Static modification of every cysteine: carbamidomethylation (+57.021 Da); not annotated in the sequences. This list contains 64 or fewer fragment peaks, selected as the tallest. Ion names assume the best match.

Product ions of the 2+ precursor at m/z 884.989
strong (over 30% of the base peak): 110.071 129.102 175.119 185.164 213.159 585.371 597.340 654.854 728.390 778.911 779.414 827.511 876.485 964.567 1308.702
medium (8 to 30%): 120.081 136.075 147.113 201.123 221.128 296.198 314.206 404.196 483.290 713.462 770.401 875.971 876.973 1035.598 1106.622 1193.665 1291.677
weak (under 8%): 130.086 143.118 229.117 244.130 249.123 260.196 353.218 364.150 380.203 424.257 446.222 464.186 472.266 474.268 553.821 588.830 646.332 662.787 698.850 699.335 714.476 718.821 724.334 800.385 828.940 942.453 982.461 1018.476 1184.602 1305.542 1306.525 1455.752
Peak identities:
- 175.119: y1
- 585.371: y5
- 713.462: y6
- 827.511: y7
- 964.567: y8
- 1035.598: y9
- 1106.622: y10
- 553.821: y10(2+)
- 1193.665: y11
- 597.340: y11(2+)
- 1308.702: y12
- 654.854: y12(2+)
- 1455.752: y13
- 728.390: y13(2+)
- 778.911: y14(2+)
- 213.159: b2
- 314.206: b3
- 942.453: b9
- 1184.602: b11
- 474.268: y8-NH3(2+)
- 588.830: y11-NH3(2+)
- 1291.677: y12-NH3
- 646.332: y12-NH3(2+)
- 770.401: y14-NH3(2+)
- 296.198: b3-H2O
- 185.164: a2
- 875.971: precursor-H2O(2+)
- 876.485: precursor-NH3(2+)
- 201.123: internal VT
- 221.128: internal TF-CO
- 249.123: internal TF
- 364.150: internal TFN[+0.9840]
- 380.203: internal HNK
- 110.071: imm H
- 120.081: imm F
- 779.414: y14(2+) M+1
Plausible peptides:
- LVTFN[+0.9840]SAAHNKPSLIR (confidence 99%)
PTMs: deamidation on N5
Intensity explained: 80%
Observed mass: 1767.963 Da

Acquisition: The material is from Homo sapiens. The sample: run type: fraction series; strain: HCCLM3; material: cells; health: hepatocellular carcinoma; method: Q Exactive, data-dependent LC-MS/MS. Fragmentation | HCD.